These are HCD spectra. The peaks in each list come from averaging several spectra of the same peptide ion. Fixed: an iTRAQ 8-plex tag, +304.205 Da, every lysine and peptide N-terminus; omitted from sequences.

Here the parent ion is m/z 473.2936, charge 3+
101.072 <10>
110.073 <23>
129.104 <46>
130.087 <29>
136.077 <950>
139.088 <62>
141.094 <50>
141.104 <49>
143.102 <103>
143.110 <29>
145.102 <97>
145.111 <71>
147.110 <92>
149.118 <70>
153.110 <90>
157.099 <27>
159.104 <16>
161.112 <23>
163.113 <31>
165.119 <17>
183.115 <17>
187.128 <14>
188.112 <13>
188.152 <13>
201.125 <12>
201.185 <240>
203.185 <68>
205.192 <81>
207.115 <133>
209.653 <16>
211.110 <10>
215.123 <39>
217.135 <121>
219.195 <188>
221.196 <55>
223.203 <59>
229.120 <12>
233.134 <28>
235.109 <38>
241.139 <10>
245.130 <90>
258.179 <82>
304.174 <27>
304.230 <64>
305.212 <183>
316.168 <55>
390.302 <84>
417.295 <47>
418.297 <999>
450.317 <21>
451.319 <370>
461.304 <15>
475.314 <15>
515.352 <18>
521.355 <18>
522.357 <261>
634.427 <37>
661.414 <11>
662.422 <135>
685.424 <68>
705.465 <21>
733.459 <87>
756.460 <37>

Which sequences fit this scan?
LPFAYAK
Assignment confidence: 0.99

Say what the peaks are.
- Y immonium, 136.077
- int(AY-CO), 207.115
- int(PF-CO), 217.135
- int(AY), 235.109
- int(PF), 245.130
- intact tag, 305.212
- int(PFA), 316.168
- a1, 390.302
- b1, 418.297
- y1, 451.319
- b2, 515.352
- y2, 522.357
- a3, 634.427
- b3, 662.422
- y3, 685.424
- a4, 705.465
- b4, 733.459
- y4, 756.460

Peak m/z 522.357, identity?
m/z 522.357 is assigned as y2, that is, the last 2 residues (AK), charge 1+.

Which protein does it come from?
Formate acetyltransferase 1 (pflB, P09373), residues 655 to 661.

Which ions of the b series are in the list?
b1, b2, b3 and b4.

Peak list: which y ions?
y1, y2, y3 and y4.